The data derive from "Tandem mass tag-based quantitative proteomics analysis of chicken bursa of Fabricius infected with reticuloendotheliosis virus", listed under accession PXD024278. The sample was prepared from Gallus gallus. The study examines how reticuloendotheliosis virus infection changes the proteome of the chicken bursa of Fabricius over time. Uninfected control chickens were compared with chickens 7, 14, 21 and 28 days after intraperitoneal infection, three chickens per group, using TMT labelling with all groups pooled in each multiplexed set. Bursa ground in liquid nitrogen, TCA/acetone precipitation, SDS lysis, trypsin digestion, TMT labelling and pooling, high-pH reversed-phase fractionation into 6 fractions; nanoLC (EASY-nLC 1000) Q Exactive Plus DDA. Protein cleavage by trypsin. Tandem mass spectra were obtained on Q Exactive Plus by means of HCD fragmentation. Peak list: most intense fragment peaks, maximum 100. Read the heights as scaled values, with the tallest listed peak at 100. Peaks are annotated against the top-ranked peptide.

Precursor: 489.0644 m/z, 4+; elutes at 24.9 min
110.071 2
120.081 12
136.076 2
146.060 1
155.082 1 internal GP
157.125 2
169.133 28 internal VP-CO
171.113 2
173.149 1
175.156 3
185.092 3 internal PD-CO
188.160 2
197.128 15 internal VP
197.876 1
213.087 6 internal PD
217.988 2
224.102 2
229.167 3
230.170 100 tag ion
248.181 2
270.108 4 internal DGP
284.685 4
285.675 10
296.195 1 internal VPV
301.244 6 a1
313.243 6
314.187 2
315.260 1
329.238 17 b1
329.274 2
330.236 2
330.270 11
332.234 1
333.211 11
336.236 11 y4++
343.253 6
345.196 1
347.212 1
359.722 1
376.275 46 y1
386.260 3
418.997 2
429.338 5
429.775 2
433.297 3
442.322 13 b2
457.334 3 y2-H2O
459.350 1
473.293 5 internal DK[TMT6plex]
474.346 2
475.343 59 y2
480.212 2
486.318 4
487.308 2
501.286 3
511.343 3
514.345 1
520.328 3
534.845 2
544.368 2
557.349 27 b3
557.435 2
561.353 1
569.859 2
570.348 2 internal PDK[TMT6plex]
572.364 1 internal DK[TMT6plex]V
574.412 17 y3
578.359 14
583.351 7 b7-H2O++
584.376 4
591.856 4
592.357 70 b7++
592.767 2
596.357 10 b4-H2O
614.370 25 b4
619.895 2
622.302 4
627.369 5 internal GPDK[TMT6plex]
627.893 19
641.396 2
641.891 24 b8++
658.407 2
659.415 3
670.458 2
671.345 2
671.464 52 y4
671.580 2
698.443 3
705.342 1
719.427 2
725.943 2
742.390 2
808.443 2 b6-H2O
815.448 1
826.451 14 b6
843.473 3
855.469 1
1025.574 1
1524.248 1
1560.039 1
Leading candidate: [TMT6plex]-VLDGPDK[TMT6plex]VPVVK[TMT6plex] (0.99)
PTMs: a TMT 6/10/11-plex tag on the N-terminus, a TMT 6/10/11-plex tag on K7 and a TMT 6/10/11-plex tag on K12 | Calculated mass: 1952.2279 Da | Precursor mass error: +0.3 ppm | Explained intensity: 72% | Protein match: Nucleoporin 210 (NUP210, A0A8V1A6M1) | Position in protein: 1318-1329 | Precursor neutral mass: 1952.228 Da